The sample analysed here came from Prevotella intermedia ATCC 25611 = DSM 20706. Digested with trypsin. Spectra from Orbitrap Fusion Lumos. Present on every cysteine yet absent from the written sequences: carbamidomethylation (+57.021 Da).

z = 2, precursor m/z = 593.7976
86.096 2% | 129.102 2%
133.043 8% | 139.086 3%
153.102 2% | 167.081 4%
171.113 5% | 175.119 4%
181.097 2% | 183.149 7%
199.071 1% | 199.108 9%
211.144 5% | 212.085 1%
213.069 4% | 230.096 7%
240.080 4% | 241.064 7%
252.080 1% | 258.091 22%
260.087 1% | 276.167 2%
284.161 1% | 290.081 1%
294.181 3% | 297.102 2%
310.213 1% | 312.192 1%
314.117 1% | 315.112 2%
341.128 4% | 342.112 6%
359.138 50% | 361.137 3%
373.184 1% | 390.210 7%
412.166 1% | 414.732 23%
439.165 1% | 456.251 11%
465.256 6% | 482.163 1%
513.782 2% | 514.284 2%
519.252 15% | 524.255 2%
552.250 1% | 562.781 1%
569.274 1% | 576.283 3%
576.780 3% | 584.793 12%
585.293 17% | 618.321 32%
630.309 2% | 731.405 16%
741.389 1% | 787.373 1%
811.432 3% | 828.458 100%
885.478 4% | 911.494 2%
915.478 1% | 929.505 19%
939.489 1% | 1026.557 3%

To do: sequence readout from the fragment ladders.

For precursor m/z 593.7976 and charge 2+: neutral mass 1185.581 Da.

The y series is read from the C-terminus and starts from water plus a proton (19.018):
y1 175.119: +156.101 = R
y2 276.167: +101.048 = T
y3 390.210: +114.043 = N
y4 519.252: +129.042 = E
y5 618.321: +99.069 = V
y6 731.405: +113.084 = L/I
y7 828.458: +97.053 = P
y8 929.505: +101.047 = T
y9 1026.557: +97.052 = P
MH+ minus the last y ion: 160.03 = C(+57.02)

From a start of one proton (1.007), the b ions read from the N-terminal end:
b2 258.091: +257.084 = perhaps C(+57.02) + P, or E + Q (order unknown)
b3 359.138: +101.047 = T
b5 569.274: +210.136 = perhaps L/I + P (order unknown)

CPTPIVENTR matches; calculated mass 1185.581 Da. The steps do not tell L from I, so the letters chosen there are not shown by the ladders.

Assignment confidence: 99%
Labelled peaks:
175.12 y1
276.17 y2
390.21 y3
519.25 y4
618.32 y5
731.41 y6
828.46 y7
414.73 y7++
929.51 y8
465.26 y8++
1026.56 y9
513.78 y9++
258.09 b2
359.14 b3
569.27 b5
373.18 y3-NH3
811.43 y7-NH3
911.49 y8-H2O
456.25 y8-H2O++
240.08 b2-H2O
341.13 b3-H2O
133.04 a1
230.10 a2
584.79 precursor-H2O++
171.11 int(PT-CO)
181.10 int(PT-H2O)
183.15 int(PI-CO)
199.11 int(PT)
211.14 int(PI)
294.18 int(TPI-H2O)
310.21 int(PIV)
312.19 int(TPI)
86.10 imm L/I
514.28 y9++ isotope
585.29 precursor-H2O++ isotope